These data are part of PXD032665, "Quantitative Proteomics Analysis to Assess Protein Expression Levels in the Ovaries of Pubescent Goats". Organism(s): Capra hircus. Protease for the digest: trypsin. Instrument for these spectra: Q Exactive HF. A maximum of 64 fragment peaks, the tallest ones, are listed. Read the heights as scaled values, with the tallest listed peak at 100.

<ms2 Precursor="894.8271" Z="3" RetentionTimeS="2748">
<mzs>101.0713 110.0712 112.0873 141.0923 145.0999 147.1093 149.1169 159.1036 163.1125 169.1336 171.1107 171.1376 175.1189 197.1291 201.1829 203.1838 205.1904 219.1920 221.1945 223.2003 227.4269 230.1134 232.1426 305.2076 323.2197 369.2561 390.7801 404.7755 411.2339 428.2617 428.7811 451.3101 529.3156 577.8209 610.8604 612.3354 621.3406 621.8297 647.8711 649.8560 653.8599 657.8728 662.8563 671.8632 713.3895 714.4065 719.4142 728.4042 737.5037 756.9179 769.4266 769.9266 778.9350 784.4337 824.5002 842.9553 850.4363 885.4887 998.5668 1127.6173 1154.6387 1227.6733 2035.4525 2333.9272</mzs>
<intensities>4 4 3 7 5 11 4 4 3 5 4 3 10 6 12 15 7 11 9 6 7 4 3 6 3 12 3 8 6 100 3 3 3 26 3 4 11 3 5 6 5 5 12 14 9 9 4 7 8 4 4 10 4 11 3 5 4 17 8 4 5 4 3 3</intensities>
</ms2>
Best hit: no peptide assigned
Neutral mass: 2681.459 Da